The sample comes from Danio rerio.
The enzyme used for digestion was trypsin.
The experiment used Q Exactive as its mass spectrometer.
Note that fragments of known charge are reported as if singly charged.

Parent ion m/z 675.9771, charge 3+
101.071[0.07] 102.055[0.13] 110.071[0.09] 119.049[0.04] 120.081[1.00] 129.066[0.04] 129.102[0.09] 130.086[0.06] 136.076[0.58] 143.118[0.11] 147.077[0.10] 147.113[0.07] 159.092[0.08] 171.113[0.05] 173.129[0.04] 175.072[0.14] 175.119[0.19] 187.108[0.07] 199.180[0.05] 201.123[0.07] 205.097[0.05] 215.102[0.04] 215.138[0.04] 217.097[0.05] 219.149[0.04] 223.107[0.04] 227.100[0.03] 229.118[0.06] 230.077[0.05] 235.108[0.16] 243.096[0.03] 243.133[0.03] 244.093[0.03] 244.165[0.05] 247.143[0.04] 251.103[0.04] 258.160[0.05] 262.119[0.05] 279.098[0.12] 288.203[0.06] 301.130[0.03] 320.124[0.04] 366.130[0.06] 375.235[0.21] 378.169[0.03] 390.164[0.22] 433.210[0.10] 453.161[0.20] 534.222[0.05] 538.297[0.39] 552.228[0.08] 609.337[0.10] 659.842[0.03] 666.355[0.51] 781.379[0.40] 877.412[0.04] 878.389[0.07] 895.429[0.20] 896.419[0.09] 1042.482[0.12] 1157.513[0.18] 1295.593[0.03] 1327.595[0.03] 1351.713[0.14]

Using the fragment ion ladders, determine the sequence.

The precursor at m/z 675.9771, charge 3+, has a neutral mass of 2024.909 Da.

y-ion series, C-terminus onward, starting at 19.018 (water plus a proton):
y1 175.119: +156.101 = R
y2 288.203: +113.084 = L/I
y3 375.235: +87.032 = S
y4 538.297: +163.062 = Y
y5 609.337: +71.040 = A
y6 666.355: +57.018 = G
y7 781.379: +115.024 = D
y8 895.429: +114.050 = N
y9 1042.482: +147.053 = F
y10 1157.513: +115.031 = D
Subtract the last y ion from the whole peptide (MH+): 868.40 = unidentified residues

b series, N-terminal residue first, counted from a proton (1.007):
b2 175.072: +174.065 = tentatively S + S
b4 453.161: +278.089 = possibly D + Y, or F + M, or M + M(+15.99) (order not shown)
b5 552.228: +99.067 = V

From b 552.228, y 1157.513 and the neutral mass: 317.18 = unidentified residues

Reading, N- to C-terminus: [174.065 Da][278.089 Da]V[317.18 Da]DFNDGAYSLR (unresolved stretches are given as masses). L is written for L/I.

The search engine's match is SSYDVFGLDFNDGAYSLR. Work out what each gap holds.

174.065: SS, 174.064 by calculation
278.089: YD, 278.090 by calculation
317.18: FGL, 317.174 by calculation
Total: 2024.912 Da calculated, 2024.909 Da from the precursor.

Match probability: 0.99
Fragment assignments: 101.07 -> internal GA-CO | 120.08 -> imm(F) | 129.07 -> internal GA | 136.08 -> imm(Y) | 143.12 -> internal GL-CO | 147.08 -> a(2) | 171.11 -> internal GL | 173.13 -> internal SL-CO | 175.07 -> b(2) | 175.12 -> y(1) | 187.11 -> internal DV-CO | 201.12 -> internal SL | 205.10 -> internal FG | 215.10 -> internal DV | 219.15 -> internal VF-CO | 223.11 -> internal SY-CO | 229.12 -> internal LD | 230.08 -> internal ND | 235.11 -> internal AY | 244.09 -> internal DGA | 247.14 -> internal VF | 251.10 -> internal SY | 262.12 -> internal FN | 279.10 -> internal YD | 288.20 -> y(2) | 320.12 -> b(3)-H2O | 366.13 -> internal SYD | 375.24 -> y(3) | 378.17 -> internal YDV | 433.21 -> internal FGLD | 453.16 -> b(4) | 534.22 -> b(5)-H2O | 538.30 -> y(4) | 552.23 -> b(5) | 609.34 -> y(5) | 666.36 -> y(6) | 781.38 -> y(7) | 877.41 -> y(8)-H2O | 878.39 -> y(8)-NH3 | 895.43 -> y(8) | 1042.48 -> y(9) | 1157.51 -> y(10)